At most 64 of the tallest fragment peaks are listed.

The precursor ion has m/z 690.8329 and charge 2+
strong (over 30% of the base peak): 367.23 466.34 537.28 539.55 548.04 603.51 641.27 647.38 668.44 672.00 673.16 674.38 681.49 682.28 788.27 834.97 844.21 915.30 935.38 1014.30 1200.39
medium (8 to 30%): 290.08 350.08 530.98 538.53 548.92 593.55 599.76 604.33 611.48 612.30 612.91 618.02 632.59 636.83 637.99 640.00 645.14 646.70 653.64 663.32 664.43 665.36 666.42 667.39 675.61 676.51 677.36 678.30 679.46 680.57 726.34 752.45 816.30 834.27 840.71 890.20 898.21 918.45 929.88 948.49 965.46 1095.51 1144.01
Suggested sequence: VGEC(cam)FNHAVWR(+6) (confident)
Explained intensity: 43%
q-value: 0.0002
Species: Mus musculus
Precursor neutral mass: 1379.651 Da
Order taken from the database: N6-H7
Annotation: y2-NH3 (350.08), y2 (367.23), y3 (466.34), y4 (537.28), y8 2+ (548.04), y9 2+ (612.91), y10 2+ (641.27), precursor-H2O 2+ (681.49), y6 (788.27), b7 (844.21), b8-NH3 (898.21), b8 (915.30), y7-NH3 (918.45), y7 (935.38), b9 (1014.30), y8 (1095.51), b10 (1200.39)

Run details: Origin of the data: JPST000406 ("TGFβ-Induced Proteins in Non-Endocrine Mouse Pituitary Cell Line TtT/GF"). Biological source: Mus musculus. Recorded for this sample: strain: TtT/GF; material: cultured cells; silac mix: vehicle (light) and TGFβ (heavy); fraction: fraction 16. The enzyme used for digestion was trypsin. Spectra were acquired on LTQ Orbitrap. Fragments were measured at unit resolution, so match them within 0.5 m/z.